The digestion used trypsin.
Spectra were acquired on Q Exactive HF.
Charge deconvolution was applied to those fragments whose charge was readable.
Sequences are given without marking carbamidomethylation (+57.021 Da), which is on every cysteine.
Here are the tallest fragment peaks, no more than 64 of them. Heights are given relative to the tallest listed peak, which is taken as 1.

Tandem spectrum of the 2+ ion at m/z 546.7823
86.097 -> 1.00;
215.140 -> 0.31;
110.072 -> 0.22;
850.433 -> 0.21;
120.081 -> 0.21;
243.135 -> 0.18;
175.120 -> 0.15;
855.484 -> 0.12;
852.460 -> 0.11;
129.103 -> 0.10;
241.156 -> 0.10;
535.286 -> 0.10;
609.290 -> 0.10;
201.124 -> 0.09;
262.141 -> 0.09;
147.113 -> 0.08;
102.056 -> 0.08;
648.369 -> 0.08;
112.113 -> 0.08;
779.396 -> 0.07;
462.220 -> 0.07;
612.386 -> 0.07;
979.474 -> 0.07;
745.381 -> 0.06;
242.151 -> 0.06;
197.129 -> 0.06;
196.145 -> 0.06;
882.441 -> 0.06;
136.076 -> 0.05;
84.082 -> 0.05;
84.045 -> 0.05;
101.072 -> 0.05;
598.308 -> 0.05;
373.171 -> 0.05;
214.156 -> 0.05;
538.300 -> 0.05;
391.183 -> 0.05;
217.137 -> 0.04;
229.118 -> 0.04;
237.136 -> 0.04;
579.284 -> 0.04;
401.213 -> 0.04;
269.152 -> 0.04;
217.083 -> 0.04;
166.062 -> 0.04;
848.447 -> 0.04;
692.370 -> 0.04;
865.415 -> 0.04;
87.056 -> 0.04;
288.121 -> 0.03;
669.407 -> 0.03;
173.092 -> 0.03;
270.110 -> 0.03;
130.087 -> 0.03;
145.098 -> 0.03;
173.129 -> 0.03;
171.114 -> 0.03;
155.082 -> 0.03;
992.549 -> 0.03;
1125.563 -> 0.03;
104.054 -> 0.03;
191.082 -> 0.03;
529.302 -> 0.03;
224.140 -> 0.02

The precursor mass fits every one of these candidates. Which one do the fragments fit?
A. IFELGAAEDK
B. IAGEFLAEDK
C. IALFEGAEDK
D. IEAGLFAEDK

IEAGLFAEDK, listed as D. The b and y ions that match come to 5 for A, 6 for B, 5 for C and 9 for D.

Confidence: 99%
Labelled peaks:
  84.05 immonium E-H2O
  84.08 immonium K-NH3
  86.10 immonium L/I
  102.06 immonium E
  120.08 immonium F
  129.10 y(1)-H2O
  130.09 y(1)-NH3
  147.11 y(1)
  171.11 int(GL)
  215.14 a(2)
  242.15 int(AGL)
  243.14 b(2)
  262.14 y(2)
  373.17 y(3)-H2O
  391.18 y(3)
  462.22 y(4)
  609.29 y(5)
  779.40 y(7)
  850.43 y(8)
  979.47 y(9)